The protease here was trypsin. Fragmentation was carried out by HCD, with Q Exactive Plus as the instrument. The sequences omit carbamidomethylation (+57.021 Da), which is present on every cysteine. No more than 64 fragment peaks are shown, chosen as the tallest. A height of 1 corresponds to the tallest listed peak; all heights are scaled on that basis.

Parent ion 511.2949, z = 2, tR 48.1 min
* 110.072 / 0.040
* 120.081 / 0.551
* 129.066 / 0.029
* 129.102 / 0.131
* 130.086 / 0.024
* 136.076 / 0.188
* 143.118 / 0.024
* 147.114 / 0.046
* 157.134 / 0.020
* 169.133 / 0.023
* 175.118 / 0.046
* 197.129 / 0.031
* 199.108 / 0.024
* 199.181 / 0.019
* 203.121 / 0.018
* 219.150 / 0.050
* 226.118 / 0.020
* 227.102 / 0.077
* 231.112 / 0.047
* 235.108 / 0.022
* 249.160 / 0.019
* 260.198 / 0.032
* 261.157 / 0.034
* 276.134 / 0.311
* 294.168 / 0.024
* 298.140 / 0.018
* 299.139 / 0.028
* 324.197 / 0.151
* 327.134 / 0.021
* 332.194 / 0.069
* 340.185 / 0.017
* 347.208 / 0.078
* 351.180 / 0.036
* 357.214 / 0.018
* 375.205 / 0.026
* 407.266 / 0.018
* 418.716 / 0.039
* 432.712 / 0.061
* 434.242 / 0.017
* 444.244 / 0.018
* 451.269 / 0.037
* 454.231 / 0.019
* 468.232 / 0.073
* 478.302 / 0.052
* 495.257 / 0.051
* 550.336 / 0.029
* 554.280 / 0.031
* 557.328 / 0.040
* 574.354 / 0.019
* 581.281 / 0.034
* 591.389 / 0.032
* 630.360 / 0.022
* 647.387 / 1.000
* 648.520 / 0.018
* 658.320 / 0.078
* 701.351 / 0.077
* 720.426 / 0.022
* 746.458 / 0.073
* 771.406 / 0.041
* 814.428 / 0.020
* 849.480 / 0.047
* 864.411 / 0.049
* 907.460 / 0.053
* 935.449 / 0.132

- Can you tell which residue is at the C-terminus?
  That is arginine (R).

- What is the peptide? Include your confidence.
  AGFVPVYLR
Confidence: 0.99

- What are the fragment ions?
  120.081 = imm(F), 129.066 = b2, 136.076 = imm(Y), 169.133 = internal-VP-28, 175.118 = y1, 197.129 = internal-VP, 276.134 = b3, 324.197 = y5(2+), 347.208 = a4, 375.205 = b4, 434.242 = y3-17, 451.269 = y3, 550.336 = y4, 630.360 = y5-17, 647.387 = y5, 746.458 = y6

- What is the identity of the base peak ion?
  The ion y5 gives the peak at m/z 647.387; it corresponds to the last 5 residues (PVYLR), charge 1+.

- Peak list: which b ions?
  b2, b3 and b4.

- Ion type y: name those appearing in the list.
  y1, y3, y4, y5 and y6.

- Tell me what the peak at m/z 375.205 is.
  m/z 375.205 is labelled b4, which refers to the first 4 residues (AGFV), charge 1+.